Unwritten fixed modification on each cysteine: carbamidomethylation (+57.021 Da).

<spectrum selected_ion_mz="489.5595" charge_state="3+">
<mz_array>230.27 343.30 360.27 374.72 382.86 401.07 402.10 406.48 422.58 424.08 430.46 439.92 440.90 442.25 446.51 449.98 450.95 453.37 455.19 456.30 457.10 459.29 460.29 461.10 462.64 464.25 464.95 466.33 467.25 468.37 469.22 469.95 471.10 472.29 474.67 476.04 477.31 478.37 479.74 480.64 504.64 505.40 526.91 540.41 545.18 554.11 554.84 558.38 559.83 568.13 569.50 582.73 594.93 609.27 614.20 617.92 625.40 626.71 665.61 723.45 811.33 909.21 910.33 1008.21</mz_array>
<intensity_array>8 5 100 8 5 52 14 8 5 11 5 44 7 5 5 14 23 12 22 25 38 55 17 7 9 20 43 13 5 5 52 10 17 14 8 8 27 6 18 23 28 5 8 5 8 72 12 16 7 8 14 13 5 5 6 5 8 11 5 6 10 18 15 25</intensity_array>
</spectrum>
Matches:
* VAS(ph)EQQGEVVGQR (99%)
Molecular formula: C56H96N19O25P
Backbone bonds with an ion: 5 of 12
Residues the ladder does not order: V1-Q6, G7-E8, Q12-R13
Interpreted peaks:
- 230.27: y4^2
- 360.27: y3
- 406.48: b8-98^2
- 442.25: y4-17
- 455.19: b8^2
- 457.10: precursor-98^3
- 459.29: y4
- 460.29: y4 iso1
- 504.64: b9^2
- 540.41: y5-18
- 554.11: b10^2
- 558.38: y5
- 582.73: b11^2
- 625.40: b6-98
- 723.45: b6
- 811.33: b8-98
- 909.21: b8

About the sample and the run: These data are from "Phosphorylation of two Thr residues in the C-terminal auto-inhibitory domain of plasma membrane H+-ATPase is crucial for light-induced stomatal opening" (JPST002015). Species: Arabidopsis thaliana. Conditions of this sample: material: guard cell protoplasts; extract: phosphopeptides (HAMMOC enrichment). Digestion enzyme: trypsin. The mass spectrometer used for acquisition was LTQ Orbitrap. Fragment masses are of low resolution, good to about 0.5 m/z.